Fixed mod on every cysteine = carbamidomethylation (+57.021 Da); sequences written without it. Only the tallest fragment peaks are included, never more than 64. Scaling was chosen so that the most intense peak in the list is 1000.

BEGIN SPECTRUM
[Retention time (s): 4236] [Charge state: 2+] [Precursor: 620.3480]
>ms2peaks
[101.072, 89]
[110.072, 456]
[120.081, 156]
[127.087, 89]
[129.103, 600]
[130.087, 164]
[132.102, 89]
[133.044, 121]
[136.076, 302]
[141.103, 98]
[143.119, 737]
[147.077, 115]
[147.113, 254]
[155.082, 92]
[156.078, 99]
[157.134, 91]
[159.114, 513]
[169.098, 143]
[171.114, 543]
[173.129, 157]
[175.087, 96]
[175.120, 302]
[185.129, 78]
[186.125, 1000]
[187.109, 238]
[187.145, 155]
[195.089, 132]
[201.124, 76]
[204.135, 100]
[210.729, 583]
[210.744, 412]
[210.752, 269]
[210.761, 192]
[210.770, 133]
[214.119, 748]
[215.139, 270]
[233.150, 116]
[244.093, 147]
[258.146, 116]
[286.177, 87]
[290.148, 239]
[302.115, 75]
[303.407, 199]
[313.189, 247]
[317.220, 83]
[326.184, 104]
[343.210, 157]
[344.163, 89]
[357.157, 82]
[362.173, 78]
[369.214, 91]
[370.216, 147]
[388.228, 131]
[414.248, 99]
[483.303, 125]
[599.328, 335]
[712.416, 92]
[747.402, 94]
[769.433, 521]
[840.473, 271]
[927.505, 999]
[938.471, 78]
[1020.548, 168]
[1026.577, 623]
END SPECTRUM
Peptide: NVVSAGLGQAPAR
How sure: confident
Calculated mass: 1238.6731 Da; Precursor mass error: +6.7 ppm; Matched intensity: 38%; Cleavages seen: 9 of 12; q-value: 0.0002; Organism: Drosophila melanogaster
Fragment annotation:
| m/z | ion |
|---|---|
| 101.07 | Imm-Q |
| 175.12 | y1 |
| 186.13 | a2 |
| 214.12 | b2 |
| 258.15 | int VSA |
| 286.18 | int VVS |
| 313.19 | b3 |
| 326.18 | y3-NH3 |
| 343.21 | y3 |
| 414.25 | y4 |
| 599.33 | y6 |
| 712.42 | y7 |
| 769.43 | y8 |
| 840.47 | y9 |
| 927.51 | y10 |
| 1026.58 | y11 |

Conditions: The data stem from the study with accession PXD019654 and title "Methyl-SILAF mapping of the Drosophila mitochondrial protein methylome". The material is from Drosophila melanogaster. Protease used: trypsin. Dissociation method: HCD.